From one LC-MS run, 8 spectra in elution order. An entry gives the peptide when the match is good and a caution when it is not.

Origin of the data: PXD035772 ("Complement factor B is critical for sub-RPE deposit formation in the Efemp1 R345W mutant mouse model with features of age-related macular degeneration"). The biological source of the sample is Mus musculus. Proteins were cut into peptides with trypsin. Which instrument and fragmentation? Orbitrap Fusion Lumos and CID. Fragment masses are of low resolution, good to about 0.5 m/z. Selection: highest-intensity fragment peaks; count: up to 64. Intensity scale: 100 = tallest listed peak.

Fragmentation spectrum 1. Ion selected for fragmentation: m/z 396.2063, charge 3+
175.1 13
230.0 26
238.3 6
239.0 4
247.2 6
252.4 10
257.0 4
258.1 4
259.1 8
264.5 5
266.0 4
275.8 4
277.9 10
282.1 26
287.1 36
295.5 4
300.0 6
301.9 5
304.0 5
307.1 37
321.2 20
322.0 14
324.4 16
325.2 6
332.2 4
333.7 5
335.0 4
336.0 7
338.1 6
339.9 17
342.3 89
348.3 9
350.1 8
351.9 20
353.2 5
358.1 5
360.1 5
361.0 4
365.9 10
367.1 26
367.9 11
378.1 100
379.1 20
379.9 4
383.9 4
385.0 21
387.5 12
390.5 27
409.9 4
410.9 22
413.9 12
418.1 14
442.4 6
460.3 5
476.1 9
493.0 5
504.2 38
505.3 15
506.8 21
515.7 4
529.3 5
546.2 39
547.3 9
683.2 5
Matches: {"[TMT6plex]-HHHQNER": 0.90}
Formula: C46[13C]4H76N19[15N]O14; Organism: Mus musculus; Precursor neutral mass: 1185.597 Da
Peak annotations:
* 175.1 = y1
* 287.1 = y2-NH3
* 321.2 = b3^2+
* 342.3 = y5^2+
* 367.1 = b1
* 390.5 = parent-H2O^3+
* 410.9 = y6^2+
* 418.1 = y3
* 504.2 = b2
* 505.3 = b2 13C
* 506.8 = b6^2+
* 546.2 = y4
* 547.3 = y4 13C
* 683.2 = y5

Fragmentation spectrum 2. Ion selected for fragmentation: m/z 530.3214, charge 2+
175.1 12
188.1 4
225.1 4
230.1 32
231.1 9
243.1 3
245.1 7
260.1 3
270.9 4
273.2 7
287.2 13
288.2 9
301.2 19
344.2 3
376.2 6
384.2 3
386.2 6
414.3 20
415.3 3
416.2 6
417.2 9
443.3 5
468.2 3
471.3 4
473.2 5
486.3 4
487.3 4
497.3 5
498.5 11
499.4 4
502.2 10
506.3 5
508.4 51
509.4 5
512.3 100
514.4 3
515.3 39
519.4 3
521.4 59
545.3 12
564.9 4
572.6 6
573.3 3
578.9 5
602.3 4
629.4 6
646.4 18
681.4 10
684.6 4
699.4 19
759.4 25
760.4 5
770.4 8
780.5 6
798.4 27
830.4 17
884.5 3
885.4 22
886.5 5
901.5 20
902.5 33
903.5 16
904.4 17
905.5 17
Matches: {"[TMT6plex]-ALTELQR": 0.45, "none of these": 0.55}
Precursor neutral mass: 1058.628 Da
Peak annotations:
* 175.1 = y1
* 301.2 = b1
* 386.2 = a2
* 414.3 = b2
* 415.3 = b2 13C
* 416.2 = y3
* 497.3 = b3-H2O
* 515.3 = b3
* 521.4 = parent-H2O^2+
* 545.3 = y4
* 629.4 = y5-NH3
* 646.4 = y5
* 759.4 = y6
* 760.4 = y6 13C
* 885.4 = b6
* 886.5 = b6 13C

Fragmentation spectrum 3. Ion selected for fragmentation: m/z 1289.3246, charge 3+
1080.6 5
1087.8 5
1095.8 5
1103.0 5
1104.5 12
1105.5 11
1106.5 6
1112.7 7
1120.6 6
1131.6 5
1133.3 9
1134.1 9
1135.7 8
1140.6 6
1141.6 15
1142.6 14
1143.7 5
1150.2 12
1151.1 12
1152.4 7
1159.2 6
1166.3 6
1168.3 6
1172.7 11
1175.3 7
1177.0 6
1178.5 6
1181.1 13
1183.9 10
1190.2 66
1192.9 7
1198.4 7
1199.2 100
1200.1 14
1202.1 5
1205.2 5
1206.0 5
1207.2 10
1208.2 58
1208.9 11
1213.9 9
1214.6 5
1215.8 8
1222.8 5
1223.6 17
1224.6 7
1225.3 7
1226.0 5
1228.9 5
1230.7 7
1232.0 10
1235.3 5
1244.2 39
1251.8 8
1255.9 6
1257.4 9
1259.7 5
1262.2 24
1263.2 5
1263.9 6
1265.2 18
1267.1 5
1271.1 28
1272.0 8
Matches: not identified
Precursor neutral mass: 3864.952 Da

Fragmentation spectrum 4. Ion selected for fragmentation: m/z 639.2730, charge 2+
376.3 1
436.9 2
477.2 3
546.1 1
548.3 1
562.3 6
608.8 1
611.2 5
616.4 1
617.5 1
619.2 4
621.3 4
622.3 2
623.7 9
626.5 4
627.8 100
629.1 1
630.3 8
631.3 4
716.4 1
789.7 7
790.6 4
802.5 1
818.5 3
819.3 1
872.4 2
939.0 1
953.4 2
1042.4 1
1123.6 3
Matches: unknown
Precursor neutral mass: 1276.531 Da

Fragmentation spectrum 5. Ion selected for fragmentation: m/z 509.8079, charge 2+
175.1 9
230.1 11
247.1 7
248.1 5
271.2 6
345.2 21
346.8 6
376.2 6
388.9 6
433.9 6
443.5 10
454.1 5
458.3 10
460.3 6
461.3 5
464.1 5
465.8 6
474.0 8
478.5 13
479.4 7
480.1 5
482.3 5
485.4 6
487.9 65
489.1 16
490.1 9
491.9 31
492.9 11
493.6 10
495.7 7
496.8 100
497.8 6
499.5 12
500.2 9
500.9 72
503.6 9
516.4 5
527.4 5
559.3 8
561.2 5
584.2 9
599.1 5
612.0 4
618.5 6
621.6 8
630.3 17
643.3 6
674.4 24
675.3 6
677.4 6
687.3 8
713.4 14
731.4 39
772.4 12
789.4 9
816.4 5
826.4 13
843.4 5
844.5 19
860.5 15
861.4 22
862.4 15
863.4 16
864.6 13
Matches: {"[TMT6plex]-DLTATLR": 0.90}
Formula: C41[13C]4H80N11[15N]O14; Organism: Mus musculus; Precursor neutral mass: 1017.601 Da
Peak annotations:
* 175.1 = y1
* 271.2 = y2-NH3
* 345.2 = b1
* 458.3 = b2
* 460.3 = y4
* 500.9 = parent-H2O^2+
* 559.3 = b3
* 561.2 = y5
* 630.3 = b4
* 674.4 = y6
* 675.3 = y6 13C
* 713.4 = b5-H2O
* 731.4 = b5
* 816.4 = a6
* 826.4 = b6-H2O
* 844.5 = b6

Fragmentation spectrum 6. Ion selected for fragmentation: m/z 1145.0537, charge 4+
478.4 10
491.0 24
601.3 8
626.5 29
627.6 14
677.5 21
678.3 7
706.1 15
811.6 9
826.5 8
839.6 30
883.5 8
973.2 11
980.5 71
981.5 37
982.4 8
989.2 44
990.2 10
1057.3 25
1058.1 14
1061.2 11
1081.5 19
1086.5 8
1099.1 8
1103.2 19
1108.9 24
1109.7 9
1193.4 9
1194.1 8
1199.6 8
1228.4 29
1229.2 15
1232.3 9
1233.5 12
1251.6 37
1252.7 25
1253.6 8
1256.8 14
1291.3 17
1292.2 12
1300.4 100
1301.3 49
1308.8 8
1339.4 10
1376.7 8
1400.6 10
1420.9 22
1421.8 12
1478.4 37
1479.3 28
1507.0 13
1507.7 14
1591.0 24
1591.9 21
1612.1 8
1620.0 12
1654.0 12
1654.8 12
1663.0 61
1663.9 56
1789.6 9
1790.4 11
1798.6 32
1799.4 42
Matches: none found
Precursor neutral mass: 4576.186 Da

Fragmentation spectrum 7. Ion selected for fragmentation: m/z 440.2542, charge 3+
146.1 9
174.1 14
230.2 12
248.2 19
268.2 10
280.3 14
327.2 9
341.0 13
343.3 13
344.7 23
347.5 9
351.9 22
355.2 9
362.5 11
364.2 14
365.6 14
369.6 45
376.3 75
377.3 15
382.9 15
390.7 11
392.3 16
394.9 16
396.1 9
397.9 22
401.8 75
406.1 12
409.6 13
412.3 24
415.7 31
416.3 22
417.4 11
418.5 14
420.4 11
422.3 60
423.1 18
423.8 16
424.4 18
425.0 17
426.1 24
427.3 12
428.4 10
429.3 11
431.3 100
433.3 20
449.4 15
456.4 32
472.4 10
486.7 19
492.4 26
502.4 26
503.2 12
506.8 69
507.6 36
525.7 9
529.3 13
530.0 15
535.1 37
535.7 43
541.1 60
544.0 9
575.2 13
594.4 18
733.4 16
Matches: no reliable match
Precursor neutral mass: 1317.741 Da

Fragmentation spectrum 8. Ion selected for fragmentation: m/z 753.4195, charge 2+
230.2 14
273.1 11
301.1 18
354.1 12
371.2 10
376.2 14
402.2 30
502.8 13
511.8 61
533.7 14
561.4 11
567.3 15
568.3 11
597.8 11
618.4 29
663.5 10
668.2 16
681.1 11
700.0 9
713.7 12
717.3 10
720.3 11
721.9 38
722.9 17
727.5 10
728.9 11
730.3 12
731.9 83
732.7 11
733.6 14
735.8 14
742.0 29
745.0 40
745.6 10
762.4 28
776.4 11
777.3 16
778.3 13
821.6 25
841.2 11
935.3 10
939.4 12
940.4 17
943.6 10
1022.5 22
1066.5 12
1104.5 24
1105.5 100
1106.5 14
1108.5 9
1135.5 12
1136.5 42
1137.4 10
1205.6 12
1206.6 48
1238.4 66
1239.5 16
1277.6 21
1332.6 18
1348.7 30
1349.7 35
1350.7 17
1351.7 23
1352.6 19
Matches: {"[TMT6plex]-ATPYNYPVPVR": 0.65, "none of these": 0.35}
Precursor neutral mass: 1504.824 Da
Peak annotations:
* 273.1 = a1
* 301.1 = b1
* 354.1 = y3-NH3
* 371.2 = y3
* 402.2 = b2
* 567.3 = y5
* 730.3 = y6
* 776.4 = b5
* 939.4 = b6
* 1104.5 = y9
* 1135.5 = b8
* 1205.6 = y10